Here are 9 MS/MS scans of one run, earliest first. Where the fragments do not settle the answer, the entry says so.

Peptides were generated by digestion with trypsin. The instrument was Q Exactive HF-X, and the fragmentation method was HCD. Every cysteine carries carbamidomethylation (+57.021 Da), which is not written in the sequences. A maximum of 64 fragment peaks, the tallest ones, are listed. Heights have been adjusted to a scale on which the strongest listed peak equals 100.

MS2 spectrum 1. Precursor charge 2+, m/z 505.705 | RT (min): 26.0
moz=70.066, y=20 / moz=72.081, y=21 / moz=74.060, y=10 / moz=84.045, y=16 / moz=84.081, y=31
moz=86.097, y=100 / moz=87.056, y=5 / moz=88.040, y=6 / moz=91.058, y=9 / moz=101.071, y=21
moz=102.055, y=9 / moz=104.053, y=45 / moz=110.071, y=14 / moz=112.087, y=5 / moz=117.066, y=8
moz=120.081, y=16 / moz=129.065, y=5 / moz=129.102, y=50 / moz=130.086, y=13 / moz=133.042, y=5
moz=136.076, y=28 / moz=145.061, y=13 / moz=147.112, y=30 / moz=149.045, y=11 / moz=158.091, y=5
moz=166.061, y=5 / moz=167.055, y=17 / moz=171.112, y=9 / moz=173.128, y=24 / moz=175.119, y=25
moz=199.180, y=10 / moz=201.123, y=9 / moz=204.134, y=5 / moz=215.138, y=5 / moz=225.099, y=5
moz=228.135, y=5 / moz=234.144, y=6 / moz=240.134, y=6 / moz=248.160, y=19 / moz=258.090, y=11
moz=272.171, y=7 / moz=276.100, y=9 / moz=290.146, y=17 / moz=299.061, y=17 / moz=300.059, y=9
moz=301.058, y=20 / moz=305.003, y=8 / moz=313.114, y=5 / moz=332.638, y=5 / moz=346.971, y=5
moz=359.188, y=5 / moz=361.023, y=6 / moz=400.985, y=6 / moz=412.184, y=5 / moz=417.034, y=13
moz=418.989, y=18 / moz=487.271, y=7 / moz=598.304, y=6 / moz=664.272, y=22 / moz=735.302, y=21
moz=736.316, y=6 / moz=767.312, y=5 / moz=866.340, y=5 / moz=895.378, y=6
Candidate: GSMACVDDR
Probability correct: 0.75
Fragment annotation: 72.081 is Imm-V, 88.040 is Imm-D, 104.053 is Imm-M, 112.087 is Imm-R-NH3, 117.066 is a2, 133.042 is Imm-C(cam), 145.061 is b2, 158.091 is y1-NH3, 175.119 is y1, 258.090 is b3-H2O, 276.100 is b3, 290.146 is y2, 332.638 is y5²⁺, 664.272 is y5, 735.302 is y6, 866.340 is y7

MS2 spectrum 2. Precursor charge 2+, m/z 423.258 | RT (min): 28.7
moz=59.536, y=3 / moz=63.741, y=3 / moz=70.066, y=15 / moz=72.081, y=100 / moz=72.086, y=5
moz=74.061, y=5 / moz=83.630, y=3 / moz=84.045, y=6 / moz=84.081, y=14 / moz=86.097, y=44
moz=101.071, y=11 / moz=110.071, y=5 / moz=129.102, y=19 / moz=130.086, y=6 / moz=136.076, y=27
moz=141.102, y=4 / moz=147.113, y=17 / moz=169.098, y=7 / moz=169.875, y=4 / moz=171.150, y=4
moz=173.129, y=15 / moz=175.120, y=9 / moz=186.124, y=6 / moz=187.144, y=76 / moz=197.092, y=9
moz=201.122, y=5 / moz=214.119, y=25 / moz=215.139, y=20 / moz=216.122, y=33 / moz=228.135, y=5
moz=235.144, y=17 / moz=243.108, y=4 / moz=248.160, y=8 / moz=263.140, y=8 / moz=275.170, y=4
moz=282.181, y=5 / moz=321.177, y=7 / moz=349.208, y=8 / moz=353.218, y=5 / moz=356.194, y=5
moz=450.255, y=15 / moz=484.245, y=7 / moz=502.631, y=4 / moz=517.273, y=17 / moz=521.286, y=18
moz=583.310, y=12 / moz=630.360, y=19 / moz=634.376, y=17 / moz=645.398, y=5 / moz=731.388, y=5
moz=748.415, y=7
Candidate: unidentified

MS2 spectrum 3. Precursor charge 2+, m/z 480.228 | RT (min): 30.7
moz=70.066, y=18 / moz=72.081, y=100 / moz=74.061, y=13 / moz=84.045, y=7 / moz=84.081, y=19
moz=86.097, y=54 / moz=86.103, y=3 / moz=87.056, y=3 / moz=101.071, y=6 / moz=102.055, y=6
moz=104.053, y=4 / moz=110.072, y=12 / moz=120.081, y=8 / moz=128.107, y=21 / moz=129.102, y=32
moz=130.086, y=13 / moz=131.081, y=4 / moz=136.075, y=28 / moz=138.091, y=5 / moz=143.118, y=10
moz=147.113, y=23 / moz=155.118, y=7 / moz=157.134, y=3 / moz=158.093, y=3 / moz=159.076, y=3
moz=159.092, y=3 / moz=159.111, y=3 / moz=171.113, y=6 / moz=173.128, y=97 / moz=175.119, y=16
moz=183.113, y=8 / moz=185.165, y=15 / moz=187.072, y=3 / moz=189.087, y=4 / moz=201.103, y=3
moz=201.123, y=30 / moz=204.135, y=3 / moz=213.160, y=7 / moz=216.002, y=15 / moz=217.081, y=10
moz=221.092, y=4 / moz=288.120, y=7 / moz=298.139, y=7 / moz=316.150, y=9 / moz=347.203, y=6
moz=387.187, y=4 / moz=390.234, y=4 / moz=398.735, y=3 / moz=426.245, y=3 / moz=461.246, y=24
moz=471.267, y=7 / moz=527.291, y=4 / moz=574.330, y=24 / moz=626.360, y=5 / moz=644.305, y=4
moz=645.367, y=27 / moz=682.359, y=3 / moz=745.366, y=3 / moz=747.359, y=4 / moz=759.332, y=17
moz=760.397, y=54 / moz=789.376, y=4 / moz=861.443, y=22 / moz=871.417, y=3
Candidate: no reliable match

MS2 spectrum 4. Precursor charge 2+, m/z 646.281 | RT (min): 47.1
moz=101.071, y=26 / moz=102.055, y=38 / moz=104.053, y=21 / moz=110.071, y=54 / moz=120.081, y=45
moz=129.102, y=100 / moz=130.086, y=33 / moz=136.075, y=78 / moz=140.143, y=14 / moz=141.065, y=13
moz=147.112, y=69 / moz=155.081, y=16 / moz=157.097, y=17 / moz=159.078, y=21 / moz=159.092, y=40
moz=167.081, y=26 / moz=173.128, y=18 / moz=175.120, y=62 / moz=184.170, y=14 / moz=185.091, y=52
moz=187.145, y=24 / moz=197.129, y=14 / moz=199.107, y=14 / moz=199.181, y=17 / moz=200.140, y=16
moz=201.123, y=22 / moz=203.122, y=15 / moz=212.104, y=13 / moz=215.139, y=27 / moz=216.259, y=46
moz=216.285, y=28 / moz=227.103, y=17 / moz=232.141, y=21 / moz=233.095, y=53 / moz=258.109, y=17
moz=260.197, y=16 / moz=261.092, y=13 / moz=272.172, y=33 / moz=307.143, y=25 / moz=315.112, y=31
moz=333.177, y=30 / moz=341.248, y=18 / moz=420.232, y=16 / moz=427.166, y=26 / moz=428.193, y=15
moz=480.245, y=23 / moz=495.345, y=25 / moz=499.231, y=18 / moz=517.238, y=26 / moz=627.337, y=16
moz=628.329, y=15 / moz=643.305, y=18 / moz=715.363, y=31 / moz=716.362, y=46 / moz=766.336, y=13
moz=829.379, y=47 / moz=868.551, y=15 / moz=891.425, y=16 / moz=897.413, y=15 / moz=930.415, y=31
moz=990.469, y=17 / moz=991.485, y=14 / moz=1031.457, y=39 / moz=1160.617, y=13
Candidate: EMTTGEYFGEK
Probability correct: 0.95
Elemental formula: C56H82N12O21S
Fragment annotation: 102.055 is a1, 104.053 is Imm-M, 120.081 is Imm-F, 129.102 is y1-H2O, 130.086 is y1-NH3, 136.075 is Imm-Y, 147.112 is y1, 233.095 is a2, 261.092 is b2, 333.177 is y3, 480.245 is y4, 643.305 is y5, 829.379 is y7, 930.415 is y8, 1031.457 is y9

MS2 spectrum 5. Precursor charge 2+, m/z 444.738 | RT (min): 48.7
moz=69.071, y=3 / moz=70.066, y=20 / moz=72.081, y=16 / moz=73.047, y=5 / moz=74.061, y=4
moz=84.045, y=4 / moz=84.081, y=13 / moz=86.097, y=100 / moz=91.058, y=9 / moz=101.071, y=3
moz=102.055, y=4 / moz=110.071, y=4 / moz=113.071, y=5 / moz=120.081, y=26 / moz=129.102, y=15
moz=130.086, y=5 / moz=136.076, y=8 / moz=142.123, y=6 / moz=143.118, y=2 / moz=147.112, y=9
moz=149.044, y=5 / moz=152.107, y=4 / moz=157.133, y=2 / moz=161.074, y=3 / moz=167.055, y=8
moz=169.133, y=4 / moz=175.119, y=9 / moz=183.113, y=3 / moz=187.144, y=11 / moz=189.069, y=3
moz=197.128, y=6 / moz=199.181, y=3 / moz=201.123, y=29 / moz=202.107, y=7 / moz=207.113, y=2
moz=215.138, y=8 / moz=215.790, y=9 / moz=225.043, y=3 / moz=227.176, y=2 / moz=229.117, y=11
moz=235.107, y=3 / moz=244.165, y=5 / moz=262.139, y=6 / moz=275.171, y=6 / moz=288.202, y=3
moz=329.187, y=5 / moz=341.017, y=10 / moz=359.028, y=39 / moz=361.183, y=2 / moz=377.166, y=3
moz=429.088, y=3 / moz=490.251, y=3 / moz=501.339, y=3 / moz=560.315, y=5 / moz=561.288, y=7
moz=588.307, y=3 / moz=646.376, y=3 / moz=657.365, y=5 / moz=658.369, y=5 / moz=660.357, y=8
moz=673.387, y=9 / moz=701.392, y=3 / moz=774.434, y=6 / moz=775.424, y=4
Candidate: DLVALDDK
Probability correct: 0.95
Elemental formula: C38H65N9O15
Fragment annotation: 72.081 is Imm-V, 84.081 is Imm-K-NH3, 86.097 is Imm-L/I, 129.102 is y1-H2O, 130.086 is y1-NH3, 147.112 is y1, 201.123 is a2, 229.117 is b2, 262.139 is y2, 377.166 is y3, 490.251 is y4, 561.288 is y5, 660.357 is y6

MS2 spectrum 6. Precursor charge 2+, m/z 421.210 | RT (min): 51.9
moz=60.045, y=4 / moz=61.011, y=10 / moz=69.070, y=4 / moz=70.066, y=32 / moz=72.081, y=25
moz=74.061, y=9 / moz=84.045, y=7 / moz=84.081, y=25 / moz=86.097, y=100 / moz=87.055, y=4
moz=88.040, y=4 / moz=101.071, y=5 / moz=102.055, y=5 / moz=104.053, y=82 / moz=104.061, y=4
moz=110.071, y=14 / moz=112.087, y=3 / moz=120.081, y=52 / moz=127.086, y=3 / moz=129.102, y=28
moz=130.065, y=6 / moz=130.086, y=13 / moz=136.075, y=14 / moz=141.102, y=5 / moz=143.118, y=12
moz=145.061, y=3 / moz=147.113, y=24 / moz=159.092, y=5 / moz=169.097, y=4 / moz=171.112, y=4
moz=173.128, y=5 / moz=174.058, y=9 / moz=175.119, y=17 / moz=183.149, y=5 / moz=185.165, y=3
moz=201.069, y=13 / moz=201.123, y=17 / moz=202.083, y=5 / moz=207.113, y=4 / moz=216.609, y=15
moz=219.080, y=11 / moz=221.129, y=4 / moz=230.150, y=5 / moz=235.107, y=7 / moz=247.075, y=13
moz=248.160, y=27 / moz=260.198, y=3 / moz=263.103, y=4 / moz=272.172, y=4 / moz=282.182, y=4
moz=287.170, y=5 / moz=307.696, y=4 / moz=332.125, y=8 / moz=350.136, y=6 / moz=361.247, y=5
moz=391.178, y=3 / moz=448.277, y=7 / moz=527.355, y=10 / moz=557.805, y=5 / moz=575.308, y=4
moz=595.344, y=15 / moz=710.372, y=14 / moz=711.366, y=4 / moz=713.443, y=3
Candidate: MDFSITK
Probability correct: 0.95
Elemental formula: C37H60N8O12S
Fragment annotation: 60.045 is Imm-S, 74.061 is Imm-T, 84.081 is Imm-K-NH3, 86.097 is Imm-L/I, 88.040 is Imm-D, 104.053 is Imm-M, 120.081 is Imm-F, 129.102 is y1-H2O, 130.086 is y1-NH3, 147.113 is y1, 173.128 is internal SI-CO, 201.123 is internal SI, 207.113 is internal FS-CO, 219.080 is a2, 230.150 is y2-H2O, 235.107 is internal FS, 247.075 is b2, 248.160 is y2, 263.103 is internal DF, 332.125 is internal DFS-H2O, 350.136 is internal DFS, 361.247 is y3, 448.277 is y4, 595.344 is y5, 710.372 is y6

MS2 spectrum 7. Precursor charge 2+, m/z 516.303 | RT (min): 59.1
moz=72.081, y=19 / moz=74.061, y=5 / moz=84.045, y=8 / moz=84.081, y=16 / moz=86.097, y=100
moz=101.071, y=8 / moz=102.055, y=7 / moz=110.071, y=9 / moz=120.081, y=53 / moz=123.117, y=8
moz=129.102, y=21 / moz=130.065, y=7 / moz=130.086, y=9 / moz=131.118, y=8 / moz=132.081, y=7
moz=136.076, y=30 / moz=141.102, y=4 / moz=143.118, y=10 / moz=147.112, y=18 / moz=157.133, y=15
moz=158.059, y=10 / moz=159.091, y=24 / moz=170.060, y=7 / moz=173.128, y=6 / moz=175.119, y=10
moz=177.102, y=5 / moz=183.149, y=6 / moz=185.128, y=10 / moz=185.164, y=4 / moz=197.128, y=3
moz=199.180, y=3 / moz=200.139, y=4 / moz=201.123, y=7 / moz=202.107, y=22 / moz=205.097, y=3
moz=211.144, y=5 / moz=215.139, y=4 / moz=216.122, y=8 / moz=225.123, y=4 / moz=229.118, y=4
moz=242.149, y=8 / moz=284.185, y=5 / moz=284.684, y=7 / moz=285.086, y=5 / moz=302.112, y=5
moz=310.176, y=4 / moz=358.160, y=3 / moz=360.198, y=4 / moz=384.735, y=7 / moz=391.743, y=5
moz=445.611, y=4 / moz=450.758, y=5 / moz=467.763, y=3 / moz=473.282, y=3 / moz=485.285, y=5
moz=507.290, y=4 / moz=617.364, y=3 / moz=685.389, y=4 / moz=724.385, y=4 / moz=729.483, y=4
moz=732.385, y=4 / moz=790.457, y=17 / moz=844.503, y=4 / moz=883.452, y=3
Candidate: IQGFLIQGR
Probability correct: 0.35
Fragment annotation: 84.045 is Imm-Q-NH3, 86.097 is Imm-L/I, 101.071 is Imm-Q, 120.081 is Imm-F, 175.119 is y1, 225.123 is b2-NH3, 242.149 is b2, 360.198 is y3, 473.282 is y4, 790.457 is y7

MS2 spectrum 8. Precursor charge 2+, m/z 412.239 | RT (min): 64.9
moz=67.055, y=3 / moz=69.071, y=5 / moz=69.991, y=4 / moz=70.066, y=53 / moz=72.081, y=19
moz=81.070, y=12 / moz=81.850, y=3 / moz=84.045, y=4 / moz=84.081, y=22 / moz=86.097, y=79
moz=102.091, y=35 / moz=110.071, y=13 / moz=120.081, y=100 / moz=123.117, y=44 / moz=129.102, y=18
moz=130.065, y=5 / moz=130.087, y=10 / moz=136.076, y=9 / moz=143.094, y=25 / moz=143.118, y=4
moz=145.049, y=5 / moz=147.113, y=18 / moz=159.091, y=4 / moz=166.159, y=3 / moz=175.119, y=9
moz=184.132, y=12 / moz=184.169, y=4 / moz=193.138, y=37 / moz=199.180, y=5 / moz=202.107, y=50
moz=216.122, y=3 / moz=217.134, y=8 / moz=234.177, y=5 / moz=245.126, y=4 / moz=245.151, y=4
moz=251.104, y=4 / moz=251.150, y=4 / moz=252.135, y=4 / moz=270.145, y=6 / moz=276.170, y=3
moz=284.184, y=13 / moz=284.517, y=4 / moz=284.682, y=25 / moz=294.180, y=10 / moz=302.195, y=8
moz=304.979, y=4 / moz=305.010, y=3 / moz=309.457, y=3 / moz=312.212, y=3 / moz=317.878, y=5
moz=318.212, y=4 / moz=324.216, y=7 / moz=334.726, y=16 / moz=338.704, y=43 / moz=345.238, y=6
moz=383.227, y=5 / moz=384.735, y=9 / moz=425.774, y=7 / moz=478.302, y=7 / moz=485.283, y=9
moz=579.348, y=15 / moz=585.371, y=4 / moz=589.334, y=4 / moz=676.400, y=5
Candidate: FPTALFK
Probability correct: 0.80
Fragment annotation: 70.066 is Imm-P, 84.081 is Imm-K-NH3, 86.097 is Imm-L/I, 120.081 is Imm-F, 129.102 is y1-H2O, 130.087 is y1-NH3, 147.113 is y1, 217.134 is a2, 245.126 is b2, 252.135 is internal PTA-H2O, 270.145 is internal PTA, 276.170 is y2-H2O, 294.180 is y2, 338.704 is y6²⁺, 383.227 is internal PTAL, 478.302 is y4, 579.348 is y5, 676.400 is y6

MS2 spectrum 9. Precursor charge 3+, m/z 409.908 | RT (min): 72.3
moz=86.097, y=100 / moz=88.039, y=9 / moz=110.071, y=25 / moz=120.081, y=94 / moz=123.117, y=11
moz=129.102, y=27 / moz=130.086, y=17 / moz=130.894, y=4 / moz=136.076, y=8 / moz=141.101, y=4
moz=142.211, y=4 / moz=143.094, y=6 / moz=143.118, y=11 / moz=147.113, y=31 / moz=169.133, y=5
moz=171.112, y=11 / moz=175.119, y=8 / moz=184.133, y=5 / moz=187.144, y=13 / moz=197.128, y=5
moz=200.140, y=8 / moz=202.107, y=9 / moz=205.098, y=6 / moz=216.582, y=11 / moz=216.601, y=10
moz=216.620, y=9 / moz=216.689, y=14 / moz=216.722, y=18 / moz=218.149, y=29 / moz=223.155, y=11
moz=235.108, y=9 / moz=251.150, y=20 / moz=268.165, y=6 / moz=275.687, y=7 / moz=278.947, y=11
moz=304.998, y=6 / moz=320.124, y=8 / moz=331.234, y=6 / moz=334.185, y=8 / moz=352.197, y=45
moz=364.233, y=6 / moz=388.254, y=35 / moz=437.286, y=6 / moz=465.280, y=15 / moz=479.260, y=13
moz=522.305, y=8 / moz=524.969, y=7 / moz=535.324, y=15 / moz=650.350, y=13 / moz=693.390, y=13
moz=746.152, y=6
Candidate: TIHIIDFGLAK
Probability correct: 0.99
Elemental formula: C58H94N14O15
Fragment annotation: 86.097 is Imm-L/I, 88.039 is Imm-D, 110.071 is Imm-H, 120.081 is Imm-F, 129.102 is y1-H2O, 130.086 is y1-NH3, 143.118 is internal GL-CO, 147.113 is y1, 171.112 is internal GL, 187.144 is a2, 197.128 is b2-H2O, 200.140 is y2-H2O, 205.098 is internal FG, 218.149 is y2, 223.155 is internal IH-CO, 251.150 is internal IH, 268.165 is y5²⁺, 320.124 is internal DFG, 331.234 is y3, 334.185 is b3-H2O, 352.197 is b3, 364.233 is internal IHI, 388.254 is y4, 437.286 is a4, 465.280 is b4, 479.260 is internal HIID, 535.324 is y5, 650.350 is y6, 693.390 is b6